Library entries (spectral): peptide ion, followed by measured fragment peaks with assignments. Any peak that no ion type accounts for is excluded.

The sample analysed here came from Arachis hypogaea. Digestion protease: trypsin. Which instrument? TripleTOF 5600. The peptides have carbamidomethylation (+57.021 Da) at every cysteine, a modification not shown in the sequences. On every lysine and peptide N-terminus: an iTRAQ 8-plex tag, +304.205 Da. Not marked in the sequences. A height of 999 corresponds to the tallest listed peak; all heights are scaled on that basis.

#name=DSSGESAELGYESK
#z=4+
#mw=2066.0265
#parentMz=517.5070
(1067.462 122)(b8) (1049.490 102)(b8-H2O) (920.431 103)(b7-H2O) (887.481 121)(y5) (869.476 96)(y5-H2O)
(780.359 186)(b5) (667.383 90)(y3) (651.312 198)(b4) (649.368 103)(y3-H2O) (594.312 129)(b3)
(566.316 126)(a3) (538.343 520)(y2) (507.278 115)(b2) (489.264 130)(b2-H2O) (451.323 482)(y1)
(420.235 598)(b1) (392.238 122)(a1) (288.118 160)(ESA internal) (136.077 999)(immonium Y)
END
Probability: 0.99

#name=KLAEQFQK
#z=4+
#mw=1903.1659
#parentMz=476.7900
(1178.731 443)(b5) (1050.678 388)(b4) (921.644 189)(b3) (850.595 423)(b2) (737.502 634)(b1)
(581.370 84)(b5-NH3^2) (579.381 105)(y2) (562.358 598)(y2-NH3) (461.312 277)(b3^2) (451.315 999)(y1)
(433.306 89)(y1-H2O) (305.211 634)(whole tag)
END
Probability: 0.99